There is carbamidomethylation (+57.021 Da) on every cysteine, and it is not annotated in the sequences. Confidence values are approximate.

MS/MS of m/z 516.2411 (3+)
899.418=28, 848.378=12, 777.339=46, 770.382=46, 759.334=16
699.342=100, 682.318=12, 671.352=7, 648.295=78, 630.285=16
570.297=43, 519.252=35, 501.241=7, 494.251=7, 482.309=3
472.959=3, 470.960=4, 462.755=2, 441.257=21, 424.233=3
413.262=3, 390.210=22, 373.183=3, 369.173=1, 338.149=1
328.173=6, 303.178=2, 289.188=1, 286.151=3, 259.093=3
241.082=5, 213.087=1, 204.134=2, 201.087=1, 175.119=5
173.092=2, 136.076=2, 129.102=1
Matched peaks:
ion	m/z
y1 +R	175.119
y2 +Q	303.178
y3 +S	390.210
y4 +E	519.252
y5 +E	648.295
y6 +E	777.339
y7 +A	848.378
b2 +[Carbamyl]-RQ	328.173
b3 +L	441.257
b4 +E	570.297
b5 +E	699.342
b6 +A	770.382
b7 +E	899.418
y2-NH3	286.151
y3-NH3	373.183
y4-H2O	501.241
y5-H2O	630.285
b3-NH3	424.233
b5-NH3	682.318
a3	413.262
EA-CO internal	173.092
EA internal	201.087
EE-H2O internal	241.082
EE internal	259.093
Top hit: [Carbamyl]-RQLEEAEEESQR
How sure: 0.90
Modified residues: carbamylation on the N-terminus | Calculated mass: 1545.7019 Da | Intensity explained: 91% | Bonds covered: 10 of 11 | Measured neutral mass: 1545.701 Da | Residues the ladder does not order: R1-Q2

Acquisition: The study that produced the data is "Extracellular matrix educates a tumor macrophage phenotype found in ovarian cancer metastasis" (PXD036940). In terms of species, the sample is from Homo sapiens. The sample: clinical group: ovarian cancer metastasis; extract: ECM enrichment, urea solubilization, trypsin digest. The digest was prepared with trypsin. MS used: Q Exactive.